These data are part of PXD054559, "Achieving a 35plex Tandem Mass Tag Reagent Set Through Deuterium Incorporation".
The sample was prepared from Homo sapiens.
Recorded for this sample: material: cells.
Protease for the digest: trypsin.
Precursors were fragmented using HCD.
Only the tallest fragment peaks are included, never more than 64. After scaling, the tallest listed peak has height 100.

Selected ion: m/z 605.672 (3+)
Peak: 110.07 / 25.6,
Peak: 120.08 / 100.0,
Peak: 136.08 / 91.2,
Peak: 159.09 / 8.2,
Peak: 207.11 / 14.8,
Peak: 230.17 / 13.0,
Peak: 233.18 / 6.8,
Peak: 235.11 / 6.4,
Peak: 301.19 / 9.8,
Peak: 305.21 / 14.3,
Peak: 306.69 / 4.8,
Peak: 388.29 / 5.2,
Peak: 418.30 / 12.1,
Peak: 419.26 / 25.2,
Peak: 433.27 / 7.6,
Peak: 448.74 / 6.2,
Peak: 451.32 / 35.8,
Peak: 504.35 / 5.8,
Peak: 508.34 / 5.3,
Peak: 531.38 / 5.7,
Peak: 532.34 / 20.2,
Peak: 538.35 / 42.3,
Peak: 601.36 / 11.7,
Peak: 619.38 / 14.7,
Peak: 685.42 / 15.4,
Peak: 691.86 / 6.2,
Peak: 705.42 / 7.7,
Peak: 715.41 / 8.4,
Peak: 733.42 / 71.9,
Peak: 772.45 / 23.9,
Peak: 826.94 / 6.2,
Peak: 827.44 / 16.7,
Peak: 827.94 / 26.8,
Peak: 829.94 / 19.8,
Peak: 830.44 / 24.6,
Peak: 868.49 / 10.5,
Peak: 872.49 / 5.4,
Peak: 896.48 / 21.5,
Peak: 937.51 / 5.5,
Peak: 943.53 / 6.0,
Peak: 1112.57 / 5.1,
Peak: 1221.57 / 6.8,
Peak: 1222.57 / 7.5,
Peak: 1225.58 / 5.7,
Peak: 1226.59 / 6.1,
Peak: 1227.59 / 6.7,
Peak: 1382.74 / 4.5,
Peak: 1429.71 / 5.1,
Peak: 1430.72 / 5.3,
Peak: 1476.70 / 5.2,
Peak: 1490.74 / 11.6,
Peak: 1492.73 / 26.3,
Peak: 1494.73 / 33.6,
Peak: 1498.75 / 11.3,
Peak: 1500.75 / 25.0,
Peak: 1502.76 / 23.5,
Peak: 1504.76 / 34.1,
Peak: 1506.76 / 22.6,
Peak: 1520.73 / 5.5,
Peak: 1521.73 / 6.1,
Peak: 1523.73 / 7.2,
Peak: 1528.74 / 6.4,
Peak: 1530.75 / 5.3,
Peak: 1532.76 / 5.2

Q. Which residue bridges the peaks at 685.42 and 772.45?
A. The separation is 87.03, consistent with serine (S) at residue mass 87.03.

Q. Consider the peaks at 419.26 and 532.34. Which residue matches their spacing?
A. They sit 113.08 apart, and that matches leucine or isoleucine (L/I) (residue mass 113.08).

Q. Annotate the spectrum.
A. 120.08 -> Imm-F; 136.08 -> Imm-Y; 207.11 -> internal FS-CO; 235.11 -> internal FS; 305.21 -> whole tag; 419.26 -> b1; 451.32 -> y1; 504.35 -> a2; 532.34 -> b2; 538.35 -> y2; 601.36 -> b3-H2O; 619.38 -> b3; 685.42 -> y3; 705.42 -> a4; 715.41 -> b4-H2O; 733.42 -> b4; 772.45 -> y4; 868.49 -> a5; 896.48 -> b5; 1112.57 -> b7-H2O

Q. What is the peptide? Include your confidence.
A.
* [TMTpro]-NISNYFSFSK[TMTpro] - 0.99

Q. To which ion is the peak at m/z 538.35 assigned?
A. m/z: 538.35 | Ion: y2 | Description: the last 2 residues (SK), charge 1+

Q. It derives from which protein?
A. Neurobeachin-like protein 2 (NBEAL2, Q6ZNJ1), residues 2428 to 2437.

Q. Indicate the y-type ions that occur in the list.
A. y1, y2, y3 and y4.

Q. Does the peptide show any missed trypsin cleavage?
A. Zero missed sites.